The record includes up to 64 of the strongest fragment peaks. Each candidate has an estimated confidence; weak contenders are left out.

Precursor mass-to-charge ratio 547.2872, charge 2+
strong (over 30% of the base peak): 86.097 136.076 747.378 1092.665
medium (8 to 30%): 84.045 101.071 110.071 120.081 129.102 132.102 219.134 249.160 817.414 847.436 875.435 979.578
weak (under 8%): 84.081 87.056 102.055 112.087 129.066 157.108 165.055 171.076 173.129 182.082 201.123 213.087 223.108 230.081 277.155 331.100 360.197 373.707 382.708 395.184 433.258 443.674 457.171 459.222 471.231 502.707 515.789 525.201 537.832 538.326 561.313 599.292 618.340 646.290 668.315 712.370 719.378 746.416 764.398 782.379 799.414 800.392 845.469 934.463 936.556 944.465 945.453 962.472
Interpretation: YIRQGEQSL
ID confidence: almost certain, 99%
Modified residues: none
Monoisotopic mass: 1092.5564 Da
Precursor error: +3.2 ppm
Bonds covered: 7 of 8
Residues whose order the peaks leave open: Y1-I2
Fragment annotation: 84.045: imm(E-H2O), 86.097: imm(L/I), 101.071: imm(Q), 102.055: imm(E), 112.087: imm(R-NH3), 132.102: y1+, 136.076: imm(Y), 201.123: y2-H2O+, 219.134: y2+, 249.160: a2+, 277.155: b2+, 433.258: b3+, 471.231: RQGE internal, 561.313: b4+, 618.340: b5+, 719.378: a6+, 747.378: b6+, 799.414: y7-H2O+, 800.392: y7-NH3+, 817.414: y7+, 847.436: a7+, 875.435: b7+, 944.465: b8-H2O+, 945.453: b8-NH3+, 962.472: b8+

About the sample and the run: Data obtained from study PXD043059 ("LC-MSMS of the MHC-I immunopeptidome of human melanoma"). The material is from Homo sapiens. Sample details: extract: MHC class I immunoprecipitated peptides. No protease was used to prepare these peptides. MS/MS acquired on orbitrap.